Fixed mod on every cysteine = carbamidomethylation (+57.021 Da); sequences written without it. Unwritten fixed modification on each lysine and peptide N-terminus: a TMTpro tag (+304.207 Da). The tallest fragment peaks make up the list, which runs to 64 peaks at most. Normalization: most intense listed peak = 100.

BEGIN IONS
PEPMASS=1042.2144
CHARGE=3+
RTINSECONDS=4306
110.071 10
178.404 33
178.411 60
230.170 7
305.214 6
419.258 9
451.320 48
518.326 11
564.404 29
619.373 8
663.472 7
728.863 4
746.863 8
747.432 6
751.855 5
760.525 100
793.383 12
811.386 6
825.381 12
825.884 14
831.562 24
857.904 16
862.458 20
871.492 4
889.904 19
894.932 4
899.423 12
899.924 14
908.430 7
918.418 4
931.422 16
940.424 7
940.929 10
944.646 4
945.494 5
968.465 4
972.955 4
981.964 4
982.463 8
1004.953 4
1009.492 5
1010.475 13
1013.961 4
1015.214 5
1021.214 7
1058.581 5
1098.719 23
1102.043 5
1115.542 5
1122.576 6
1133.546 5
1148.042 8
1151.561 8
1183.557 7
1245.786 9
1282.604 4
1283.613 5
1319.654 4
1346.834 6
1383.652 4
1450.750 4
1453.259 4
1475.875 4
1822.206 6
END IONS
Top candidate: NVTQDM(ox)LCTHEETFGPLAPVIK
Reliability: 0.99
Elemental formula: C125[13C]14H224N30[15N]4O42S2
Theoretical neutral mass: 3123.6230 Da
Mass error: -0.5 ppm
Bond coverage: 19 of 21
Protein match: Succinate-semialdehyde dehydrogenase, mitochondrial (ALDH5A1, P51649)
Residues: 427-448
Taxon: Homo sapiens
Order not fixed by the main ion series: H10-E11, G15-P16
Assignments: [(110.071, "immonium H"), (305.214, "cleaved tag"), (419.258, "b1"), (451.320, "y1"), (518.326, "b2"), (564.404, "y2"), (619.373, "b3"), (663.472, "y3"), (747.432, "b4"), (751.855, "b10-H2O^2+"), (760.525, "y4"), (825.381, "b11^2+"), (825.884, "b11^2+ M+1"), (831.562, "y5"), (862.458, "b5"), (871.492, "y13^2+"), (889.904, "b12^2+"), (931.422, "b13-H2O^2+"), (940.424, "b13^2+"), (940.929, "b13^2+ M+1"), (944.646, "y6"), (945.494, "b6-CH4SO"), (1004.953, "b14-H2O^2+"), (1009.492, "b6"), (1013.961, "b14^2+"), (1058.581, "y16^2+"), (1098.719, "y8"), (1122.576, "b7"), (1245.786, "y9"), (1282.604, "b8"), (1283.613, "b8 M+1"), (1319.654, "b9-CH4SO"), (1346.834, "y10"), (1383.652, "b9"), (1475.875, "y11")]

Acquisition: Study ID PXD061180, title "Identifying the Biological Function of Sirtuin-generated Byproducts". Organism: Homo sapiens. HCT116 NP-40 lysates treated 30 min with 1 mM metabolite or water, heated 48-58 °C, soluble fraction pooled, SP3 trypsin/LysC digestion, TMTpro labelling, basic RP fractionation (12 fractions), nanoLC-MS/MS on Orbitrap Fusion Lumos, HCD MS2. Proteolysis: trypsin. How were the spectra acquired? On Orbitrap Fusion Lumos, using HCD.